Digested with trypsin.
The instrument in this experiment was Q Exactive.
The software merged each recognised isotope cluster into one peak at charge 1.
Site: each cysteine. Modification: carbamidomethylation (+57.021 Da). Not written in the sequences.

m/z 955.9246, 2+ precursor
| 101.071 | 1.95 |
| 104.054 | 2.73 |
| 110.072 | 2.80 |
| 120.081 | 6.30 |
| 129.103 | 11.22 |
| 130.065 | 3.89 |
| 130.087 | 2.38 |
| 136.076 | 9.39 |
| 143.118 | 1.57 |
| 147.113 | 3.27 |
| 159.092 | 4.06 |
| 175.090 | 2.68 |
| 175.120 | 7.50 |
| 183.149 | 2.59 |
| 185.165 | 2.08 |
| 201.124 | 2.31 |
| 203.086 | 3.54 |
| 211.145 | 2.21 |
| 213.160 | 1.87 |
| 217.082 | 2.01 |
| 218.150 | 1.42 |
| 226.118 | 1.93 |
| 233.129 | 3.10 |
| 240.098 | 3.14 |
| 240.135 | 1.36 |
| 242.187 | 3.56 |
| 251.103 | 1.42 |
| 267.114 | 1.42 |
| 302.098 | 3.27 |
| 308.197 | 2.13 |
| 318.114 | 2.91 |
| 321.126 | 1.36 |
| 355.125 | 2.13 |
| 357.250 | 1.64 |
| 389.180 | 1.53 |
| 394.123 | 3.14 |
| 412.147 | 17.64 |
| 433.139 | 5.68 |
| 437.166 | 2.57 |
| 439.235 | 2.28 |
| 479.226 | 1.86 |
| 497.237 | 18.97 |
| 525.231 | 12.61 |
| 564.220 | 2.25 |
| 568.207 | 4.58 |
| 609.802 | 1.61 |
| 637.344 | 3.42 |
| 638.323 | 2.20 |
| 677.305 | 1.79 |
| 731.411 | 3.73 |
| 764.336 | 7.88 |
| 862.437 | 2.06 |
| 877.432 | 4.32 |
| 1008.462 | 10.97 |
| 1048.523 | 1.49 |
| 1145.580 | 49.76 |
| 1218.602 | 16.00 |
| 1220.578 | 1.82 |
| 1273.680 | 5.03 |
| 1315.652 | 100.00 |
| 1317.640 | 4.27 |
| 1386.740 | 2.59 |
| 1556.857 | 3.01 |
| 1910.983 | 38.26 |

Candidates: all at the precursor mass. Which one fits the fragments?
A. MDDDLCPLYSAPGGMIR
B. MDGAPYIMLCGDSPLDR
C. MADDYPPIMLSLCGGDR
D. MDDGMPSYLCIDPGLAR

Candidate C, MADDYPPIMLSLCGGDR. The b and y ion matches total 1 for A, 1 for B, 11 for C and 1 for D.

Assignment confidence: 99%
Fragment annotation: 1315.652 (y12), 1218.602 (y11), 1008.462 (y9), 136.076 (imm(Y)), 764.336 (y7), 175.120 (y1), 433.139 (b4), 203.086 (b2), 302.098 (int(ADD)), 394.123 (int(DDY)), 318.114 (b3), 104.054 (imm(M)), 175.090 (a2), 183.149 (int(PI-CO)), 201.124 (int(LS)), 439.235 (int(PPIM)), 564.220 (y5), 211.145 (int(PI)), 308.197 (int(PPI)), 677.305 (y6), 609.802 (y11²⁺)